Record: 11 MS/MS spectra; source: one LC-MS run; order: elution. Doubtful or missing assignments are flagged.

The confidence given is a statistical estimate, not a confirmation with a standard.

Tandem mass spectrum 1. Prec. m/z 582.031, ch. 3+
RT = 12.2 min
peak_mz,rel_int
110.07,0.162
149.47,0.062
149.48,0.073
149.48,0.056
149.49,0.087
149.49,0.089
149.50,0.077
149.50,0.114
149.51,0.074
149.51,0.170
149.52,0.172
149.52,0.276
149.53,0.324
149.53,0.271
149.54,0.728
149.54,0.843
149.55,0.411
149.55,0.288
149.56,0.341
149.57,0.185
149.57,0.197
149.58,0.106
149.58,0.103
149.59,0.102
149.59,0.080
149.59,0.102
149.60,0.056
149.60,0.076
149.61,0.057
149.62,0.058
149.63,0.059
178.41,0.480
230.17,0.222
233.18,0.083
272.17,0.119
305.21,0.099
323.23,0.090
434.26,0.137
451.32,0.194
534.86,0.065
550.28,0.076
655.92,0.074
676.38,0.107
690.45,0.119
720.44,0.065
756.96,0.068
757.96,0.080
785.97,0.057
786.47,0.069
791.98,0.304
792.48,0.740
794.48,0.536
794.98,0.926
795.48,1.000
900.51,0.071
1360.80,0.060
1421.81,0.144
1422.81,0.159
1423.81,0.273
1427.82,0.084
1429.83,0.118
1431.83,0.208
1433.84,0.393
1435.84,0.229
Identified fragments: whole tag at 305.21; b1+ at 434.26; y1+ at 451.32; y4++ at 534.86; y6++ at 655.92; b3+ at 676.38
Match: (+304.21)-ELEANK(+304.21)K(+304.21) (75%)

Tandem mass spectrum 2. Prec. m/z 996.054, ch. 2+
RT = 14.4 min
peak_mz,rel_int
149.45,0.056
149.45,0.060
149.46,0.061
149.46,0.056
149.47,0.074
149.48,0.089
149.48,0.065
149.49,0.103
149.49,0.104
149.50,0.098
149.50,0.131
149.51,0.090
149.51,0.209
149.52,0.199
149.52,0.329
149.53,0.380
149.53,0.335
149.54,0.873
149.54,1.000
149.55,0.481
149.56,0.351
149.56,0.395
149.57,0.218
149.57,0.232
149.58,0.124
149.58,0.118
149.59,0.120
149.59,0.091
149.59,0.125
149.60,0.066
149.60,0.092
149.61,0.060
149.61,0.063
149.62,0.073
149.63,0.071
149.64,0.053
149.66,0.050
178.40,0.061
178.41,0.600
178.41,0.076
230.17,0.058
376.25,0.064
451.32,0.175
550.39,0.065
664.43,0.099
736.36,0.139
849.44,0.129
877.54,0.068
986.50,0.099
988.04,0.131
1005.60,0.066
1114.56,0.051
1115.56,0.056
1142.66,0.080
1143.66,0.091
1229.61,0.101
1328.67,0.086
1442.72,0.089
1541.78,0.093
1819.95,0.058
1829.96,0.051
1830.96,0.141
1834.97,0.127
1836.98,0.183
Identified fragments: b1+ at 376.25; y1+ at 451.32; y2+ at 550.39; y3+ at 664.43; b4+ at 736.36; b5+ at 849.44; y5+ at 877.54; b6+ at 986.50; y6+ at 1005.60; b7+ at 1114.56; b7+ isotope at 1115.56; y7+ at 1142.66; y7+ isotope at 1143.66
Match: (+304.21)-AC(+57.02)AELHQNVNVK(+304.21) (90%)

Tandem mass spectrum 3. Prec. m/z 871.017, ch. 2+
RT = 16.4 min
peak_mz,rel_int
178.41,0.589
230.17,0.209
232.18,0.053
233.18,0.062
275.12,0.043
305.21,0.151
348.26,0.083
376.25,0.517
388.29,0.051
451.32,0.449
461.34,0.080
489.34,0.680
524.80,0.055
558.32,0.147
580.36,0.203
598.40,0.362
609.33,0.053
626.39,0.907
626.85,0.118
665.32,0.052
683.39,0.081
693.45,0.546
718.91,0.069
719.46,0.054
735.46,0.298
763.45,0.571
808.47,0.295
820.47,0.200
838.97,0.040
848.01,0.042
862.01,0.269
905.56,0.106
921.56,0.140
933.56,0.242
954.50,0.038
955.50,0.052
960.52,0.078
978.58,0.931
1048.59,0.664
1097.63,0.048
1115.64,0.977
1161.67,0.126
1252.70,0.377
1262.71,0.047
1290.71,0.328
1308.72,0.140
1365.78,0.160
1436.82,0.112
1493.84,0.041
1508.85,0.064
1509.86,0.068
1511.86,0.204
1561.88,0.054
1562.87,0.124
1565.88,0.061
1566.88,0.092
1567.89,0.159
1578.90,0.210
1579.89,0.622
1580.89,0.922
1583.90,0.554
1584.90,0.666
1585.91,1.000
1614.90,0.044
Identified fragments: internal-HH at 275.12; whole tag at 305.21; a1+ at 348.26; b1+ at 376.25; y1+ at 451.32; a2+ at 461.34; b2+ at 489.34; b7++ at 524.80; y7++ at 558.32; y2+ at 580.36; a3+ at 598.40; b3+ at 626.39; y8++ at 626.85; y9++ at 683.39; y3+ at 693.45; a4+ at 735.46; b4+ at 763.45; y4+ at 808.47; b5+ at 820.47; precursor-H2O++ at 862.01; a6+ at 905.56; y5+ at 921.56; b6+ at 933.56; y6+ at 978.58; b7+ at 1048.59; y7-H2O+ at 1097.63; y7+ at 1115.64; b8+ at 1161.67; y8+ at 1252.70; a9+ at 1262.71; b9+ at 1290.71; y9+ at 1365.78
Match: (+304.21)-ALHHGIDLEK(+304.21) (99%)

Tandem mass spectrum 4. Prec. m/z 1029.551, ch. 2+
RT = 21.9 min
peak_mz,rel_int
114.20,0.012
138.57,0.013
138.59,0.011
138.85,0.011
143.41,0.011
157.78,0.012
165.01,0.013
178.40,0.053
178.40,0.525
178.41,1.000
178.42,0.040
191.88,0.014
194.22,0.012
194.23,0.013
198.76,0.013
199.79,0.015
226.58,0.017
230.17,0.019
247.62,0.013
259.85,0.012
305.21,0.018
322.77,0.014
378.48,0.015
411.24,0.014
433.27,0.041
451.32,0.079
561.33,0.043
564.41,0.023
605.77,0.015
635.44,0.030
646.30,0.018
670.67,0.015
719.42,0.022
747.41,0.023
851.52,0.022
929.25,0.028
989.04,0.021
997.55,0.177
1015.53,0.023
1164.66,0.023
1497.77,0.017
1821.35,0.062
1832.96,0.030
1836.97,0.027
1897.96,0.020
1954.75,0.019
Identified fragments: whole tag at 305.21; b1+ at 433.27; y1+ at 451.32; b2+ at 561.33; y2+ at 564.41; y3+ at 635.44; a3+ at 719.42; b3+ at 747.41; y5+ at 851.52; precursor-CH4SO++ at 997.55; b6-CH4SO+ at 1015.53; y8+ at 1164.66; y10+ at 1497.77
Match: (+304.21)-QQWM(+15.99)ANQSEALK(+304.21) (90%)

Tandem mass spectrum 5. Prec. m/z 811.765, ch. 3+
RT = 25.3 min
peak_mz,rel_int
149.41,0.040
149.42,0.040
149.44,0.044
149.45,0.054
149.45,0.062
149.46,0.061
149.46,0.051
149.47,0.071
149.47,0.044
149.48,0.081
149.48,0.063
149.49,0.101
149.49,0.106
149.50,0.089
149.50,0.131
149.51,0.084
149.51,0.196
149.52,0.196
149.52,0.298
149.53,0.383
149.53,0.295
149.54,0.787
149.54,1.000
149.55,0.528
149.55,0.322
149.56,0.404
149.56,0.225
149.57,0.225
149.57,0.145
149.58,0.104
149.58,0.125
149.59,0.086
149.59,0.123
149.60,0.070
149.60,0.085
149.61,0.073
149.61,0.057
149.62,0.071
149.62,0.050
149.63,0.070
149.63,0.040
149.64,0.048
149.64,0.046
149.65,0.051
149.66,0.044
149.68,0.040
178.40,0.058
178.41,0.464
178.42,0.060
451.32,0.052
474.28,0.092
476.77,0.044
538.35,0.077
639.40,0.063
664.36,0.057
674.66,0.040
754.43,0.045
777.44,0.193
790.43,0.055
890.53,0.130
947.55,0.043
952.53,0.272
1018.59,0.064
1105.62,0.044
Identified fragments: y1+ at 451.32; y6++ at 476.77; y2+ at 538.35; y3+ at 639.40; b5+ at 664.36; y4+ at 754.43; b6+ at 777.44; precursor-CH4SO+++ at 790.43; b7+ at 890.53; b8+ at 947.55; y6+ at 952.53; b9+ at 1018.59; b10+ at 1105.62
Match: (+304.21)-GTGSGLIGASGATM(+15.99)PTDTSK(+304.21) (90%)

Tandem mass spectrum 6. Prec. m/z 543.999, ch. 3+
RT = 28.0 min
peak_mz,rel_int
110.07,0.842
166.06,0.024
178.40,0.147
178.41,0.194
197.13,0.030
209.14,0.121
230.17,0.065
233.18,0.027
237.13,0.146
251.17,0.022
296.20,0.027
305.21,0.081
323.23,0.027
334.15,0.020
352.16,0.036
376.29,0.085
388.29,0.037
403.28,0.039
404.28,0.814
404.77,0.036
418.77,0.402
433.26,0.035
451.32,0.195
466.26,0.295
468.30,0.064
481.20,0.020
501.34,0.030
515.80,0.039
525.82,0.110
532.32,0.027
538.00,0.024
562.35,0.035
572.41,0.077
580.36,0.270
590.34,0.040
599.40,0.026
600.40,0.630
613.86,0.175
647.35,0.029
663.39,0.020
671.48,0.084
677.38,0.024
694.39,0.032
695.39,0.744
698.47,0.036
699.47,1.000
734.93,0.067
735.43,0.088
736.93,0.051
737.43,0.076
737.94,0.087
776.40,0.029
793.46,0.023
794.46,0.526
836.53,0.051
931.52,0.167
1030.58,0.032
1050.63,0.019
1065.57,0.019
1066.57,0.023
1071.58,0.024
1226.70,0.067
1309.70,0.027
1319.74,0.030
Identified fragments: imm. H at 110.07; internal-PV at 197.13; internal-VH-CO at 209.14; internal-VH at 237.13; internal-PVV at 296.20; whole tag at 305.21; internal-HVD at 352.16; a1+ at 376.29; b1+ at 404.28; b5++ at 418.77; internal-PVVH at 433.26; y1+ at 451.32; y5++ at 466.26; b6++ at 468.30; internal-HVDE at 481.20; b2+ at 501.34; y6++ at 515.80; b7++ at 525.82; internal-PVVHV at 532.32; precursor-H2O+++ at 538.00; y2-H2O+ at 562.35; a3+ at 572.41; y2+ at 580.36; b8++ at 590.34; b3+ at 600.40; y8++ at 613.86; internal-PVVHVD at 647.35; a4+ at 671.48; y3-H2O+ at 677.38; y3+ at 695.39; b4+ at 699.47; y4+ at 794.46; b5+ at 836.53; y5+ at 931.52; y6+ at 1030.58; b7+ at 1050.63; y8+ at 1226.70
Match: (+304.21)-VPVVHVDEK(+304.21) (99%)

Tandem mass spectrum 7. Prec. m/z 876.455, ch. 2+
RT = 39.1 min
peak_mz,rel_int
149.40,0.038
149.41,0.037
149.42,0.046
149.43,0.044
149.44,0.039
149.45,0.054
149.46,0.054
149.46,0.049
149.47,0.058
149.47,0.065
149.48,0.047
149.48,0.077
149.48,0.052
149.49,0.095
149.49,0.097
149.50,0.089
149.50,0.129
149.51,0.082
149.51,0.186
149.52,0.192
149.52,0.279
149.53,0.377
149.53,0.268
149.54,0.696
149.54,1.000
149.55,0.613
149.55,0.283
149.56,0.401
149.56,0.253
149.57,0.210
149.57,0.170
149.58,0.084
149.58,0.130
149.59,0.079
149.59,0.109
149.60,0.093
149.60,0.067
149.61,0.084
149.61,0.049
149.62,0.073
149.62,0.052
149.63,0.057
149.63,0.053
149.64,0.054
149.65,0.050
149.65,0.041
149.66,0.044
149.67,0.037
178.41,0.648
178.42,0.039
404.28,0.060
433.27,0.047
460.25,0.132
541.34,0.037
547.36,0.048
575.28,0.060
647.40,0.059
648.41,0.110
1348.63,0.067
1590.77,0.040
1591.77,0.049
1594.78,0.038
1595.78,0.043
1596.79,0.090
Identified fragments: b1+ at 404.28; y4+ at 460.25; b2+ at 541.34; y5+ at 575.28; y11+ at 1348.63
Match: (+304.21)-VHVQFFDDSPTR (90%)

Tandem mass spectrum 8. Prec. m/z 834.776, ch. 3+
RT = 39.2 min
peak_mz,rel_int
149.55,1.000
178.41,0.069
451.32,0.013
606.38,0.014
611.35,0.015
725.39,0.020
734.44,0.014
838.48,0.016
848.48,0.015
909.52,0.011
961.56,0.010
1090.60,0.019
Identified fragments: y1+ at 451.32; b3+ at 606.38; y2+ at 611.35; y3+ at 725.39; b4+ at 734.44; y4+ at 838.48; b5+ at 848.48; y5+ at 909.52; b6+ at 961.56; b7+ at 1090.60
Match: (+304.21)-STIQNLESSSNQALNC(+57.02)K(+304.21) (90%)

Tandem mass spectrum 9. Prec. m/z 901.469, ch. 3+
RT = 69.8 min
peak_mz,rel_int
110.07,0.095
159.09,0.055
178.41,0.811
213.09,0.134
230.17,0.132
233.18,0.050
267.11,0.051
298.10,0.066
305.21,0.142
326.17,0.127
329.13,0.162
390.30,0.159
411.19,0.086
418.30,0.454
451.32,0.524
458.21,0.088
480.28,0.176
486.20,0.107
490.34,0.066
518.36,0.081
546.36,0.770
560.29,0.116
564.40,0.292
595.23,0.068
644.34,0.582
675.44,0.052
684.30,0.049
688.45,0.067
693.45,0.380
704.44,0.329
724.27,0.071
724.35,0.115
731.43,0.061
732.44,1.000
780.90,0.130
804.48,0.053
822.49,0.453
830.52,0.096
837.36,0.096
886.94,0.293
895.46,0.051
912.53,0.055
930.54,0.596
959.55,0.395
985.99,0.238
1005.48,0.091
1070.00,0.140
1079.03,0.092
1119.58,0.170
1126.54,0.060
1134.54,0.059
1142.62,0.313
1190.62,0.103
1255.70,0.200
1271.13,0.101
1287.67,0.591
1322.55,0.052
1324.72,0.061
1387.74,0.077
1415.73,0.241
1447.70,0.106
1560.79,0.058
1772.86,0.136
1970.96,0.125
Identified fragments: imm. H at 110.07; imm. W at 159.09; internal-PD at 213.09; internal-HE at 267.11; internal-C(+57.02)H at 298.10; whole tag at 305.21; internal-PDL at 326.17; internal-C(+57.02)PA at 329.13; a1+ at 390.30; internal-PTPD at 411.19; b1+ at 418.30; y1+ at 451.32; y5++ at 480.28; internal-PDLC(+57.02) at 486.20; a2+ at 518.36; b2+ at 546.36; y6++ at 560.29; y2+ at 564.40; internal-PAC(+57.02)HE at 595.23; y8++ at 644.34; y3-H2O+ at 675.44; internal-PTPDLC(+57.02) at 684.30; y3+ at 693.45; a3+ at 704.44; internal-PAC(+57.02)HEE at 724.27; y9++ at 724.35; b3+ at 732.44; y10++ at 780.90; y4-H2O+ at 804.48; y4+ at 822.49; y12++ at 886.94; precursor-H2O+++ at 895.46; b5-H2O+ at 912.53; b5+ at 930.54; y5+ at 959.55; y14++ at 985.99; b14++ at 1005.48; b15++ at 1070.00; y15++ at 1079.03; y6+ at 1119.58; b16++ at 1126.54; y16-NH3++ at 1134.54; b7+ at 1142.62; y7+ at 1190.62; b8+ at 1255.70; y8+ at 1287.67; a9+ at 1387.74; b9+ at 1415.73; y9+ at 1447.70; y10+ at 1560.79; y12+ at 1772.86; y14+ at 1970.96
Match: (+304.21)-LQWPTPDLC(+57.02)PAC(+57.02)HEEIK(+304.21) (99%)

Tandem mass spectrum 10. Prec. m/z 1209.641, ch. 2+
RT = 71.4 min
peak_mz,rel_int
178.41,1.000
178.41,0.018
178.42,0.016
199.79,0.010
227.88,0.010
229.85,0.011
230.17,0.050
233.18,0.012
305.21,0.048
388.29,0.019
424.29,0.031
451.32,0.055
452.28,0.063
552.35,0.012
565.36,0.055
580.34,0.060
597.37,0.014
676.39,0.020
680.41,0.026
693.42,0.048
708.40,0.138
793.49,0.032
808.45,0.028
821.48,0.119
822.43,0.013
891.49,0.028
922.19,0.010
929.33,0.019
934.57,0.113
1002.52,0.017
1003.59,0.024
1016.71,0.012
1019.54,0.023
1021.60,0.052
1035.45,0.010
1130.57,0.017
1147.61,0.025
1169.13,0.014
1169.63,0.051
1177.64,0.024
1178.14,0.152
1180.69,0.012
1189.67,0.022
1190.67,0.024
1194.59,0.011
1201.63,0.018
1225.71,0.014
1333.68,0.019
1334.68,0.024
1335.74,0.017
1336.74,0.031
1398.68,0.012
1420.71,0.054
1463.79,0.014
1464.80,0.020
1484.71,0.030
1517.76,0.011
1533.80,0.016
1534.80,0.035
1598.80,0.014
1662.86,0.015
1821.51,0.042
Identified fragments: whole tag at 305.21; a1+ at 424.29; y1+ at 451.32; b1+ at 452.28; a2+ at 552.35; y2+ at 565.36; b2+ at 580.34; y3-NH3+ at 676.39; a3+ at 680.41; y3+ at 693.42; b3+ at 708.40; a4+ at 793.49; y4+ at 808.45; b4+ at 821.48; y5-CH4SO+ at 891.49; b5+ at 934.57; b6-H2O+ at 1003.59; y6-CH4SO+ at 1019.54; b6+ at 1021.60; y7-CH4SO+ at 1147.61; precursor-CH4SO++ at 1177.64; b7-H2O+ at 1189.67; b7-H2O+ isotope at 1190.67; y7-NH3+ at 1194.59; y8-CH4SO+ at 1333.68; y8-CH4SO+ isotope at 1334.68; b8+ at 1335.74; y9-CH4SO+ at 1420.71; b9+ at 1463.79; b9+ isotope at 1464.80; y9+ at 1484.71; y10-CH4SO+ at 1533.80
Match: (+304.21)-FQQILSWQQM(+15.99)DQNK(+304.21) (99%)

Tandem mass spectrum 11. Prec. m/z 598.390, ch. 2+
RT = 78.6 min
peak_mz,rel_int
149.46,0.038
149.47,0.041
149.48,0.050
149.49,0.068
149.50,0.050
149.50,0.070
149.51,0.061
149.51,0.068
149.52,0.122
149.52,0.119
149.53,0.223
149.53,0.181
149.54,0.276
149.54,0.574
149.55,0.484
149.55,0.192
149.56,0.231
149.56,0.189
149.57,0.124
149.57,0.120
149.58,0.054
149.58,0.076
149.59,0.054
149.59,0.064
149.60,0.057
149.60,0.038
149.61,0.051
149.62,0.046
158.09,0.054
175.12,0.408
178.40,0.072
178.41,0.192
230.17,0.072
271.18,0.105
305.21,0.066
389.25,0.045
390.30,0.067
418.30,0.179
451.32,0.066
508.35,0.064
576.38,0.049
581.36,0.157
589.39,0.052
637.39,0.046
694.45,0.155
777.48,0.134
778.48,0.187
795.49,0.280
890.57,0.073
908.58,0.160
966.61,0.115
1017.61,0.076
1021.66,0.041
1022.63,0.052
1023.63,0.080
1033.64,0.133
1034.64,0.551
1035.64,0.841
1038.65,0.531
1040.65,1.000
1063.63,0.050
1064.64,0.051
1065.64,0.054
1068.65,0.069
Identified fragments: y1-NH3+ at 158.09; y1+ at 175.12; y2-NH3+ at 271.18; whole tag at 305.21; a1+ at 390.30; b1+ at 418.30; b2+ at 581.36; precursor-H2O++ at 589.39; b3+ at 694.45; b4-H2O+ at 777.48; y6+ at 778.48; b4+ at 795.49; b5-H2O+ at 890.57; b5+ at 908.58; b6+ at 1021.66
Match: (+304.21)-IYLTLLR (50%) or (+304.21)-LYITLIR (50%)
I/L variants: identical fragment masses.

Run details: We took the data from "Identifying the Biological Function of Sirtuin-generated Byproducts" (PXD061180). The sample was prepared from Homo sapiens. Sample conditions: strain: HCT116; material: cell lysate; extract: soluble fraction after 48-58 °C heat gradient; multiplexed treatments: water control, O-acetyl-ADP-ribose, ADP-ribose, nicotinamide, NAD, AMP (1 mM each). Cleavage enzyme: trypsin. Instrument and fragmentation method: Orbitrap Fusion Lumos, HCD.